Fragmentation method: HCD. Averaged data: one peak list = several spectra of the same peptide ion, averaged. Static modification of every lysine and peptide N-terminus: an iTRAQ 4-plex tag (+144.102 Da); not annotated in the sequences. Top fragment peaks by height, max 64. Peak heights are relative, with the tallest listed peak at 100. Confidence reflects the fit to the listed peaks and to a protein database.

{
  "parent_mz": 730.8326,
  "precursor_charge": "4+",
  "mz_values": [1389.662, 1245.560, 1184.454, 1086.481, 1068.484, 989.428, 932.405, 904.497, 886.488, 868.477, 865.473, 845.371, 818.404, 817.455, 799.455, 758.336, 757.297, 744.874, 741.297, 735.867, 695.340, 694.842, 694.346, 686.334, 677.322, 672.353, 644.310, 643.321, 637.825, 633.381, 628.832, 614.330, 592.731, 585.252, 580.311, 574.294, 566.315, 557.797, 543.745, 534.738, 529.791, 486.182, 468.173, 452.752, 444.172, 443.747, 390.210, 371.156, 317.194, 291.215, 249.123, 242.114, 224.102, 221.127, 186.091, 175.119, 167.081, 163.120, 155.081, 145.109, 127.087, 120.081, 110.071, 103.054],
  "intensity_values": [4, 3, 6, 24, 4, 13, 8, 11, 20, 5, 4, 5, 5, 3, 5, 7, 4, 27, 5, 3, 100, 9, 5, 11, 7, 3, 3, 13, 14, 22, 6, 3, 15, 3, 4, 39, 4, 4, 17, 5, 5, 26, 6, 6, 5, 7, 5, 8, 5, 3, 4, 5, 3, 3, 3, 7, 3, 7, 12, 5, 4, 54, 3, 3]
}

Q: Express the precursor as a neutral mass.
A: Mass (neutral) 2919.301 Da, computed as (m/z − 1.00728) × 4.

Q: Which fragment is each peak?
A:
175.119  y1 +R
390.210  y3 +SQ
574.294  y5 +PS
741.297  y6 +S(ph)
1184.454  y11
592.731  y11^2+
633.381  b3 +SKE
317.194  b3^2+
904.497  b6 +PSS
452.752  b6^2+
529.791  b8^2+ +PG
580.311  b9^2+ +T
637.825  b10^2+ +D
1389.662  b11 +D
695.340  b11^2+
744.874  b12^2+ +V
818.404  b13^2+ +F
643.321  y6-H3PO4
758.336  y7-H3PO4
845.371  y8-H3PO4
932.405  y9-H3PO4
989.428  y10-H3PO4
1086.481  y11-H3PO4
543.745  y11-H3PO4^2+
799.455  b5-H2O
886.488  b6-H2O
443.747  b6-H2O^2+
686.334  b11-H2O^2+
735.867  b12-H2O^2+
127.087  int PG-CO
155.081  int PG
221.127  int FT-CO
224.102  int SPG-H2O
242.114  int SPG
249.123  int FT
371.156  int PGTD
444.172  int PGSSD
486.182  int PGTDD
585.252  int PGTDDV
120.081  F immonium
145.109  intact tag

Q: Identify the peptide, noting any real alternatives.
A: SKEPSSPGTDDVFTPGSSDS(ph)PSSQR (confidence 0.98)

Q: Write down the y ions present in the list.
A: y1, y3, y5, y6 and y11.

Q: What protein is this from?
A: Sodium/hydrogen exchanger 1 (Slc9a1, Q61165), residues 771 to 795.

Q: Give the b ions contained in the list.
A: b3, b6, b8, b9, b10, b11, b12 and b13.

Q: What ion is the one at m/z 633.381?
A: Ion: b3. m/z: 633.381. Corresponds to the first 3 residues (SKE), charge 1+.